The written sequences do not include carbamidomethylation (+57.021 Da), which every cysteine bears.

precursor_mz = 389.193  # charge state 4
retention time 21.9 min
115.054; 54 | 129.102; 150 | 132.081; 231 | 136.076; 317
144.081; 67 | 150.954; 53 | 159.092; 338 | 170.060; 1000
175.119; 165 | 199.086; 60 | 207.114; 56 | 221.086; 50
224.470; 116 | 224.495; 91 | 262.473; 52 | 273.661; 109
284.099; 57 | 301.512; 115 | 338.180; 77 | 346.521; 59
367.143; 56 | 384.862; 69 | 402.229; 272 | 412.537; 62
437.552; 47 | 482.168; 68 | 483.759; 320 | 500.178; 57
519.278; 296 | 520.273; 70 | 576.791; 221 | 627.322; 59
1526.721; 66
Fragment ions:
* 136.076 = imm Y
* 159.092 = imm W
* 175.119 = y1
* 273.661 = y4 2+
* 338.180 = y5 2+
* 346.521 = y8 3+
* 384.862 = y9 3+
* 402.229 = y6 2+
* 437.552 = y11 3+
* 483.759 = y7 2+
* 519.278 = y8 2+
* 576.791 = y9 2+
* 627.322 = y10 2+
ID: WGGTDAYKESQRR
Conf.: very high, 99%
Explained intensity: 48%
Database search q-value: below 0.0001

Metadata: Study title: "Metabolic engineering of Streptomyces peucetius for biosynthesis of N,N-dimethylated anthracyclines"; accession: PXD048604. The biological source of the sample is Streptomyces peucetius subsp. caesius. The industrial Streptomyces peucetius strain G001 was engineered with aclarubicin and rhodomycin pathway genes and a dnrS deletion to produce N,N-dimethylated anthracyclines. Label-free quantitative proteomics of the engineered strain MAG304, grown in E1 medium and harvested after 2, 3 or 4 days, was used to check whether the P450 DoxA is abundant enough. Cleavage enzyme: trypsin. Acquisition details: instrument Q Exactive HF, fragmentation HCD.